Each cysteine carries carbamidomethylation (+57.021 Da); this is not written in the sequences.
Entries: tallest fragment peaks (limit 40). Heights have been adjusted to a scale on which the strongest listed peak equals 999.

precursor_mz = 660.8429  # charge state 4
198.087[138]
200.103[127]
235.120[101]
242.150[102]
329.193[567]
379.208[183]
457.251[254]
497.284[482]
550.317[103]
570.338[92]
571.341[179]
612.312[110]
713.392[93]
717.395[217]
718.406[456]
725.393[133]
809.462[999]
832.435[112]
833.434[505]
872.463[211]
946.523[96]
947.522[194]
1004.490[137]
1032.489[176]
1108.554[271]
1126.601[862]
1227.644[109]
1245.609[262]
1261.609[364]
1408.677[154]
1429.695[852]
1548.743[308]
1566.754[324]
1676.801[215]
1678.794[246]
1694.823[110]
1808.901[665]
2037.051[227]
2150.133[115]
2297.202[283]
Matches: {"GSAQFLSVRPGDPTTPGYPSKPGAPR": "fairly high"}
Chemical formula: C117H182N34O36
Theoretical neutral mass: 2639.3456 Da
Mass error: -1.2 ppm
Explained intensity: 30%
Bond coverage: 8 of 25
Measured neutral mass: 2639.342 Da
Residues the ladder does not order: G1-Q4, S7-R9, P10-T14, P16-Y18, P19-K21, P22-R26
Peak identities:
198.087: b3-H2O
497.284: y5
809.462: y8
946.523: b9
1126.601: y11
1227.644: y12
2037.051: y20
2150.133: y21
2297.202: y22

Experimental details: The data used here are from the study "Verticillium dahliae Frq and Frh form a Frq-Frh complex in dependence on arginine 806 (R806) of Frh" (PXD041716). The biological material was derived from Verticillium dahliae JR2. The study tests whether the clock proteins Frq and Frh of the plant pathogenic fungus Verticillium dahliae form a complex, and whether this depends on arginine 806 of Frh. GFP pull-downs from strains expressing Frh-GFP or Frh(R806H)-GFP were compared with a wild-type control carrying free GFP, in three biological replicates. Conditions of this sample: strain: JR2; material: mycelium; medium: simulated xylem medium; time: 2 days; extract: GFP pull-down eluate. For digestion, trypsin was used. Instrument | Q Exactive HF. Fragment peaks have been charge-reduced to 1+ wherever their charge could be determined.